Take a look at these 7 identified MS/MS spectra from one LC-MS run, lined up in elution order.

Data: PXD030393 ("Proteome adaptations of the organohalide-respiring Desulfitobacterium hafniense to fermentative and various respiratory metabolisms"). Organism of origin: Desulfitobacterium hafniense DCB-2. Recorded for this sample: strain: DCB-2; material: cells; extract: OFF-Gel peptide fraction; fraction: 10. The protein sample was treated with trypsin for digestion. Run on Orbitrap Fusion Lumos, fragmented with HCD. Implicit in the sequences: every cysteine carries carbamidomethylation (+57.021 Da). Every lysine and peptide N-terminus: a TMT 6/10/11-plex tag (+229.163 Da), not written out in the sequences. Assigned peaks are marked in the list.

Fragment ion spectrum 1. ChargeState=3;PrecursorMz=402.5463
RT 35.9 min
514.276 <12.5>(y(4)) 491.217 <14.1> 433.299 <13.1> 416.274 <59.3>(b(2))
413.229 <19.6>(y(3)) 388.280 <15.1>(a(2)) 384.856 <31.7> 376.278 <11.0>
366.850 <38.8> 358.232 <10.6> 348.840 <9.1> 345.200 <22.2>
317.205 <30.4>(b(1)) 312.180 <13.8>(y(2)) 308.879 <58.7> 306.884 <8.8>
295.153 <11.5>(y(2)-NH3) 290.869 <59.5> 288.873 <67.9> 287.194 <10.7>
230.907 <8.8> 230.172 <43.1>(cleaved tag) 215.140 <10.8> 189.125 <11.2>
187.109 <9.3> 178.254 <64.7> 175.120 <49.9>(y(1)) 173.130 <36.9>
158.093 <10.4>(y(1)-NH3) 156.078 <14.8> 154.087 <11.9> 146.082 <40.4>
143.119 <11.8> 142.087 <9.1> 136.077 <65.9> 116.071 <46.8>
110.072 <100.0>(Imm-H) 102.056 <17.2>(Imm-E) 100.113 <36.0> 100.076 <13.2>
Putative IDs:
1. SVM[+15.9949]ETTHR (prob. 99%)
Chemical formula: C46[13C]4H85N14[15N]O17S; Measured neutral mass: 1204.617 Da; Residues whose order the peaks leave open: M3-E4

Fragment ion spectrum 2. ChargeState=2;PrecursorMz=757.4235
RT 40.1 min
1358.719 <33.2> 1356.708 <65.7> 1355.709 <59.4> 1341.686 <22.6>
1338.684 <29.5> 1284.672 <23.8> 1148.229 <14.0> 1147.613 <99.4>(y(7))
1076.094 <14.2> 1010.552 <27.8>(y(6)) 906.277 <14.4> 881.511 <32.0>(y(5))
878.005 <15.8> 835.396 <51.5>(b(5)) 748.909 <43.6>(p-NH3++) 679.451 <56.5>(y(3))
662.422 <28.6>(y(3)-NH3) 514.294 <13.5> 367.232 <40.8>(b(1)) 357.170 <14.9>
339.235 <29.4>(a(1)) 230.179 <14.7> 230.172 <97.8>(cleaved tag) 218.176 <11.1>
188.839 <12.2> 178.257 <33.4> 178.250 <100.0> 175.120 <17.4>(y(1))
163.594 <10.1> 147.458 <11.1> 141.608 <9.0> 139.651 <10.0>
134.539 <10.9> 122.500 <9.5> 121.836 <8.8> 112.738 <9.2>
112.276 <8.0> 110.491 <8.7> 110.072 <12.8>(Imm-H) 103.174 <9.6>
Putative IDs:
1. HHESDKFR (prob. 95%)
Chemical formula: C61[13C]8H106N18[15N]2O18; Measured neutral mass: 1512.832 Da; Residues whose order the peaks leave open: S4-D5, K6-F7

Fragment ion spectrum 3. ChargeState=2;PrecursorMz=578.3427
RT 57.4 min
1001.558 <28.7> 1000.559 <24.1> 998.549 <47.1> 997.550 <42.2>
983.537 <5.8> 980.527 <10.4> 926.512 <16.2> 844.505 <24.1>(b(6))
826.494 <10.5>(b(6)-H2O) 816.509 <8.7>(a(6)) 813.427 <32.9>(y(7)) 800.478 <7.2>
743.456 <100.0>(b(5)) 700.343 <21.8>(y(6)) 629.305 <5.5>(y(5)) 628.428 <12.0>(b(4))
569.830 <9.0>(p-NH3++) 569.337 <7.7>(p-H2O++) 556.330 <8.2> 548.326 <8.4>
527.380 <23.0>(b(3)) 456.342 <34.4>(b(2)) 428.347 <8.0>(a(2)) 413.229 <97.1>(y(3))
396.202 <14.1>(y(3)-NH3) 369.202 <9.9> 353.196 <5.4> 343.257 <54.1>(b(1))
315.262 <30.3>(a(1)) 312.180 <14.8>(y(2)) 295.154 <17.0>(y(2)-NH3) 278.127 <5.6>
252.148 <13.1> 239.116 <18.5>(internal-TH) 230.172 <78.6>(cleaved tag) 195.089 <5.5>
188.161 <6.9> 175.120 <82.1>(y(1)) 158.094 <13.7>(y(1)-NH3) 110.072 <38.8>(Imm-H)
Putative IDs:
1. LIATDTHR (prob. 99%)
Chemical formula: C47[13C]4H87N14[15N]O15; Measured neutral mass: 1154.671 Da; Residues whose order the peaks leave open: none

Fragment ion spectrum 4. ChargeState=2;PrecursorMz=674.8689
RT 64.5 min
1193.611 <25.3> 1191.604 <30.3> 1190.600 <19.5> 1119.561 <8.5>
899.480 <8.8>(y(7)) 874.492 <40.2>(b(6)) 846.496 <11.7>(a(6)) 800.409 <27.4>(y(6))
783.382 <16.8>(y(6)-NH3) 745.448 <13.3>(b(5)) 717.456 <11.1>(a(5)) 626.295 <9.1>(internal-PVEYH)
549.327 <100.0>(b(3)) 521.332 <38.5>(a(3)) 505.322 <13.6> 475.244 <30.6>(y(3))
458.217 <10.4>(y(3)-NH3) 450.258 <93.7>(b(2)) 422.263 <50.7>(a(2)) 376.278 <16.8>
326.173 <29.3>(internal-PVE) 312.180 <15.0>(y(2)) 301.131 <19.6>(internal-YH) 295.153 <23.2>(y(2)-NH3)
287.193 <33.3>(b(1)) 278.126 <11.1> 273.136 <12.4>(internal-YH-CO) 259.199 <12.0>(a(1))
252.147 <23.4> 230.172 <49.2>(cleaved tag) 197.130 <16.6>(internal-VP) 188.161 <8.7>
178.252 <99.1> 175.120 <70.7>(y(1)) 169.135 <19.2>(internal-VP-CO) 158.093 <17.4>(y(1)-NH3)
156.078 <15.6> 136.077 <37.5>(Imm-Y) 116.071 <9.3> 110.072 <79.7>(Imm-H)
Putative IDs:
1. GYVPVEYHR (prob. 99%)
Chemical formula: C60[13C]4H94N15[15N]O16; Measured neutral mass: 1347.723 Da; Residues whose order the peaks leave open: P4-V5

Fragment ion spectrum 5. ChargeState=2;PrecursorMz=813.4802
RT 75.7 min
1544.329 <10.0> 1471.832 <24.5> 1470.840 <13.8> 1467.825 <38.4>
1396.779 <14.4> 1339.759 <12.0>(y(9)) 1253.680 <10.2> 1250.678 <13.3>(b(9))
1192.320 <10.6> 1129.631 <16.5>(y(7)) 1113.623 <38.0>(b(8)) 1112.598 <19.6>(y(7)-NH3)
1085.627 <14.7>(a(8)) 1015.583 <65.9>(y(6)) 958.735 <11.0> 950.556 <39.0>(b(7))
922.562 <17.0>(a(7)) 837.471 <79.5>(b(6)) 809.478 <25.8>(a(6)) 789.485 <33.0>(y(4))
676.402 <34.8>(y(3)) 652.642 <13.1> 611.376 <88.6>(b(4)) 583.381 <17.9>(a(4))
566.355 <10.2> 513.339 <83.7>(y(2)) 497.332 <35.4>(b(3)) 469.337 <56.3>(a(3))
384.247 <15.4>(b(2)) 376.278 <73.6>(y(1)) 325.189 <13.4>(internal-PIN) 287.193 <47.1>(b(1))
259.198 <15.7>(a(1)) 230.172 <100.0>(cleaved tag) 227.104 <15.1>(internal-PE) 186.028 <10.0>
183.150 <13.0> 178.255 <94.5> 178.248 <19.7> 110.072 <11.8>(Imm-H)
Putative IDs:
1. GPINPELYHK (prob. 99%)
Chemical formula: C70[13C]8H122N16[15N]2O19; Measured neutral mass: 1624.946 Da; Residues whose order the peaks leave open: P5-E6

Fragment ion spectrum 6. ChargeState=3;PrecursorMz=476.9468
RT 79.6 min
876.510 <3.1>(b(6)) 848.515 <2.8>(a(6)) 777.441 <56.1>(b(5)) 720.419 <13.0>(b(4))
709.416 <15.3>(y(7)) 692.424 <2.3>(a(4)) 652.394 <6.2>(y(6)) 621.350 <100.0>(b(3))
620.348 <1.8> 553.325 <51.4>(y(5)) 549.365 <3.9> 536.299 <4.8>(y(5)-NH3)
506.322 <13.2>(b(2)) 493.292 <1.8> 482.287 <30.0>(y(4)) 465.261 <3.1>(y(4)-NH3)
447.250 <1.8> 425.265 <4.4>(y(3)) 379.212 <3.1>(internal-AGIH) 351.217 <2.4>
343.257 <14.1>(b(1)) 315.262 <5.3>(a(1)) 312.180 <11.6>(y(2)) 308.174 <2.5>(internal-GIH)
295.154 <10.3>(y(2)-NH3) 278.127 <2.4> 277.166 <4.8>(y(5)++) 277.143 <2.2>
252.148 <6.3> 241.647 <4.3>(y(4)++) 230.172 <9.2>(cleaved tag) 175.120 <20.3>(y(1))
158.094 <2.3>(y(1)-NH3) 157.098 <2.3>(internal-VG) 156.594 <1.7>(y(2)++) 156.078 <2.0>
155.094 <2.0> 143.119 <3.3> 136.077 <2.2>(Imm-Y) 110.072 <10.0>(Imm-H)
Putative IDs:
1. LYDVGVAGIHR (prob. 99%)
Chemical formula: C62[13C]4H106N17[15N]O17; Measured neutral mass: 1427.819 Da; Residues whose order the peaks leave open: none

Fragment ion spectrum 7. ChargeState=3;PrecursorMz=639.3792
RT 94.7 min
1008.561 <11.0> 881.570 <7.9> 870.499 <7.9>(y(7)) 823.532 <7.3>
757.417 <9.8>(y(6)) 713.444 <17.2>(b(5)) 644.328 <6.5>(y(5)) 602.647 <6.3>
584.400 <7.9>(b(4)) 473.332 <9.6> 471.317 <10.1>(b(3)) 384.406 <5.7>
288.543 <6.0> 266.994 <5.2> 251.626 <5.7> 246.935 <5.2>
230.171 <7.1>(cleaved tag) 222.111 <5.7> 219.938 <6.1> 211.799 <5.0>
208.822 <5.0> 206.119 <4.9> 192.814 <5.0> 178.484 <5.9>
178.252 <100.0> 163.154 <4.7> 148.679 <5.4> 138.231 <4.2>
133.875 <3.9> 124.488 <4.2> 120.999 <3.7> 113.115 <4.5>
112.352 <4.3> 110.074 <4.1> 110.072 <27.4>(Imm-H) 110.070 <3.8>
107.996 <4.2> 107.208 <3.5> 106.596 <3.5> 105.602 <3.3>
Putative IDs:
1. IGALEPVHLLHANFR (prob. 90%)
Chemical formula: C86[13C]4H143N24[15N]O21; Measured neutral mass: 1915.116 Da; Residues whose order the peaks leave open: I1-A3, P6-H8, H11-R15